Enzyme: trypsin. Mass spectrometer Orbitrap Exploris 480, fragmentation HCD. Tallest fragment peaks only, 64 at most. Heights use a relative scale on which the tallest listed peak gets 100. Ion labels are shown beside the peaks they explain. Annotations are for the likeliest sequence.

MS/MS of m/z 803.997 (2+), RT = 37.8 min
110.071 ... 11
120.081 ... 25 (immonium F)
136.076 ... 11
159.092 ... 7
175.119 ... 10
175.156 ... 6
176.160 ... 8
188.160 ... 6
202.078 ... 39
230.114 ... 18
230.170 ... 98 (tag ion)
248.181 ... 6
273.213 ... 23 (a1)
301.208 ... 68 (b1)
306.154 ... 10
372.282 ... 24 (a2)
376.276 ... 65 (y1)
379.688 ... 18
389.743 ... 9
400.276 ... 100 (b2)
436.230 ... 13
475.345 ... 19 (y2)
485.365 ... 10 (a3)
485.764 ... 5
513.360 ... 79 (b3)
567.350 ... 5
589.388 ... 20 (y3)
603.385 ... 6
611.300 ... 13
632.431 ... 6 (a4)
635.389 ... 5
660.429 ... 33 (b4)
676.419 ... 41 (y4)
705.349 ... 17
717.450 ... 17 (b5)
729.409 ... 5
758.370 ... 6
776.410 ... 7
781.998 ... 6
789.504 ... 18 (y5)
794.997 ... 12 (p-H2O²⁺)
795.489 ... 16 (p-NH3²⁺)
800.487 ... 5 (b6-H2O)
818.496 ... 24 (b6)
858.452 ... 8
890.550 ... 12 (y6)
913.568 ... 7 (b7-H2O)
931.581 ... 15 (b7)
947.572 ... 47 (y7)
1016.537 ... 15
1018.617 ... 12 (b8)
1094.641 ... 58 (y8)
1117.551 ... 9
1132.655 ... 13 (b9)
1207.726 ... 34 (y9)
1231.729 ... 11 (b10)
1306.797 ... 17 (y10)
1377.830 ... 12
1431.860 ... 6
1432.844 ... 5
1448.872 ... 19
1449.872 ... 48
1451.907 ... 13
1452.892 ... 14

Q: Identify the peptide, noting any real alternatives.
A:
  (tmt)-AVIFGTISNVK(tmt) | very strong, 99%